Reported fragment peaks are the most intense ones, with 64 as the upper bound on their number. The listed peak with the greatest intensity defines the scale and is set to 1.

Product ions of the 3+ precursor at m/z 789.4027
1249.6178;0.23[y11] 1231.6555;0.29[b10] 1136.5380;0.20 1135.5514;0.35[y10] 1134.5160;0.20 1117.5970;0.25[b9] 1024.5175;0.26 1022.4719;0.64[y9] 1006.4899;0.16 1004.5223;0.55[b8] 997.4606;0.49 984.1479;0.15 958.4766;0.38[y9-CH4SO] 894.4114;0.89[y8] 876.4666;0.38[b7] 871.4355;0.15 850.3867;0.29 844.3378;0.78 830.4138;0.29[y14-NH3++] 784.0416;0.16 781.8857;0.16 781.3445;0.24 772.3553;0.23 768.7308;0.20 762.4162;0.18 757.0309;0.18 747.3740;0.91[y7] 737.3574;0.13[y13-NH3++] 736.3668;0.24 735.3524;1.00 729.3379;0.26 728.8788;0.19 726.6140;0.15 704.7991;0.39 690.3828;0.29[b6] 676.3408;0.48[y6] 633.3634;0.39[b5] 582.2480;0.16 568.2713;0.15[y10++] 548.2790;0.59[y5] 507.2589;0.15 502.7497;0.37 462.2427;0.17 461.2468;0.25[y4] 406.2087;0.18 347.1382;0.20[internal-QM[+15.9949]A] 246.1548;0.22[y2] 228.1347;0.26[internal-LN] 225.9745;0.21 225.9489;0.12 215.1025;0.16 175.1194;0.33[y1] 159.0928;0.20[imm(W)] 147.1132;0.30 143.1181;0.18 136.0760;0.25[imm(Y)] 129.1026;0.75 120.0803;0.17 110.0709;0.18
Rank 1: KLEYVGWQLNLQM[+15.9949]AQSSQAR (very high, 99%)
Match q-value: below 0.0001
Observed mass: 2365.186 Da

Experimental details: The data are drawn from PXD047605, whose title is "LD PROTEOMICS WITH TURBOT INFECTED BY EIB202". Biological source: Scophthalmus maximus. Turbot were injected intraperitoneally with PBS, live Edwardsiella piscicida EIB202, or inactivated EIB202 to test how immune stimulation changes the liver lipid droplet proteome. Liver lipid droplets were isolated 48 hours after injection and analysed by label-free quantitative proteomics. Conditions of this sample: material: liver lipid droplets; time: 48 hours post-injection; treatment: PBS injection (control). Digestion of the proteins employed trypsin. Acquisition: HCD on Q Exactive HF.